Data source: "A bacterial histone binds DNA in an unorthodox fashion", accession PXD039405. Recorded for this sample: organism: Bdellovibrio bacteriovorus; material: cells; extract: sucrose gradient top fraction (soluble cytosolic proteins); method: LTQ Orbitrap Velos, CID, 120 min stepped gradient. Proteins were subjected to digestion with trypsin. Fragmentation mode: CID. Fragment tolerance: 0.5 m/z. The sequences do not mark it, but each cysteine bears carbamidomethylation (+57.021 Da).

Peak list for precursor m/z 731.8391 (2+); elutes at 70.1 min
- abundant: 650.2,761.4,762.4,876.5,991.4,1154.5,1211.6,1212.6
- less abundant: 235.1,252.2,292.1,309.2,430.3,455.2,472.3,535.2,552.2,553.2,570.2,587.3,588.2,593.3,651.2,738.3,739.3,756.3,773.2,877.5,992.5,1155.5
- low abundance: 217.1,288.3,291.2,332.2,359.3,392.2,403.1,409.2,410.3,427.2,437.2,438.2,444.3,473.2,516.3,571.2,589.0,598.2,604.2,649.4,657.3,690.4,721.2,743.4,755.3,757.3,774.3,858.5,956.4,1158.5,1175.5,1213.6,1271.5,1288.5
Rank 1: NHGYDDAPYAALR (confidence 99%)
PTMs: none; Elemental formula: C64H91N19O21; Mass error: -0.0 ppm; Explained intensity: 82%; Bonds covered: 11 of 12; Source protein: Phosphomannomutase (B9G79_00085, A0A1Z3N3L9); Organism: Bdellovibrio bacteriovorus; Measured neutral mass: 1461.664 Da
Peak annotations: 235.1 (b2-NH3) | 252.2 (b2) | 288.3 (y2) | 291.2 (b3-H2O) | 292.1 (b3-NH3) | 309.2 (b3) | 359.3 (y3) | 430.3 (y4) | 444.3 (a4) | 455.2 (b4-NH3) | 472.3 (b4) | 473.2 (b4 13C) | 570.2 (b5-NH3) | 571.2 (b5-NH3 13C) | 587.3 (b5) | 588.2 (b11²⁺) | 593.3 (y5) | 690.4 (y6) | 743.4 (y7-H2O) | 755.3 (b7-H2O) | 756.3 (b7-NH3) | 757.3 (b7-NH3 13C) | 761.4 (y7) | 762.4 (y7 13C) | 773.2 (b7) | 774.3 (b7 13C) | 858.5 (y8-H2O) | 876.5 (y8) | 877.5 (y8 13C) | 991.4 (y9) | 992.5 (y9 13C) | 1154.5 (y10) | 1155.5 (y10 13C) | 1158.5 (b11-NH3) | 1175.5 (b11) | 1211.6 (y11) | 1212.6 (y11 13C) | 1271.5 (b12-NH3) | 1288.5 (b12)